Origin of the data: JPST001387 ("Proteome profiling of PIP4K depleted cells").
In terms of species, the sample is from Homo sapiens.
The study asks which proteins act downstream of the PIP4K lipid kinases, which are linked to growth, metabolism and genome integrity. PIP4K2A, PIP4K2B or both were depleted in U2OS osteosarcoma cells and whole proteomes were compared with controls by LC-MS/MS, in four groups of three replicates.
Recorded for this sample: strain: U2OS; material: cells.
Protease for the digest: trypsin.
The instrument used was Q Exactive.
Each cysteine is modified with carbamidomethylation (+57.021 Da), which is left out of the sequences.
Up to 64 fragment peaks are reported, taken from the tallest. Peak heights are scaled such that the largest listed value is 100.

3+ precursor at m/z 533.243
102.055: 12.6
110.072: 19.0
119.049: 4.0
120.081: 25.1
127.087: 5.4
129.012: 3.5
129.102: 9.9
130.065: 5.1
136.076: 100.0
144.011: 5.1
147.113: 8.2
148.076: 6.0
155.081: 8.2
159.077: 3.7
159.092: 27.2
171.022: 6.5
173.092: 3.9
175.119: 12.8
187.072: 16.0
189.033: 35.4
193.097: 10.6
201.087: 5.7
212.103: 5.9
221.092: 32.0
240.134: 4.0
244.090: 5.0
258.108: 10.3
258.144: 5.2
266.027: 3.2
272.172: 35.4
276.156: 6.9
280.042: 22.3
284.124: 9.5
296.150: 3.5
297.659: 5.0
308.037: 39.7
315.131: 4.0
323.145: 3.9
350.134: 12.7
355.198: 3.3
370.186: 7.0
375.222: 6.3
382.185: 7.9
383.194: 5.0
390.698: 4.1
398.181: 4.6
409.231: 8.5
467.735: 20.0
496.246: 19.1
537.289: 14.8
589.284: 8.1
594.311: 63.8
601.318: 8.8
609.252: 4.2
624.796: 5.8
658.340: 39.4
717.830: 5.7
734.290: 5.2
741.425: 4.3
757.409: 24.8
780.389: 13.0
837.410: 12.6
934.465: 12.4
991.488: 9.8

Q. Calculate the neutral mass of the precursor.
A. 1596.707 Da. Working: subtract the proton mass 1.00728 from the m/z, then multiply by 3.

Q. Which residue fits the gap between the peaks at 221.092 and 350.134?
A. Peak-to-peak difference 129.042; matches glutamate (E), residue mass 129.043.

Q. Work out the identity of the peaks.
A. 102.055 -> Imm-E, 110.072 -> Imm-H, 127.087 -> int(GP-CO), 136.076 -> Imm-Y, 155.081 -> int(GP), 159.077 -> int(GE-CO), 159.092 -> Imm-W, 173.092 -> int(EA-CO), 175.119 -> y1, 187.072 -> int(GE), 193.097 -> a2, 201.087 -> int(EA), 212.103 -> int(GPG), 221.092 -> b2, 258.108 -> int(GEA), 272.172 -> y2, 284.124 -> int(EGP), 297.659 -> y6²⁺, 315.131 -> int(GEAG), 323.145 -> int(GGAH), 350.134 -> b3, 382.185 -> y7-NH3²⁺, 390.698 -> y7²⁺, 398.181 -> int(GPGW), 409.231 -> y3, 467.735 -> y9²⁺, 496.246 -> y10²⁺, 537.289 -> y5, 589.284 -> y12²⁺, 594.311 -> y6, 624.796 -> y13²⁺, 717.830 -> y15²⁺, 780.389 -> y7, 837.410 -> y8, 934.465 -> y9, 991.488 -> y10

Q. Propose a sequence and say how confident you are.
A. YGEAGEGPGWGGAHPR - 99%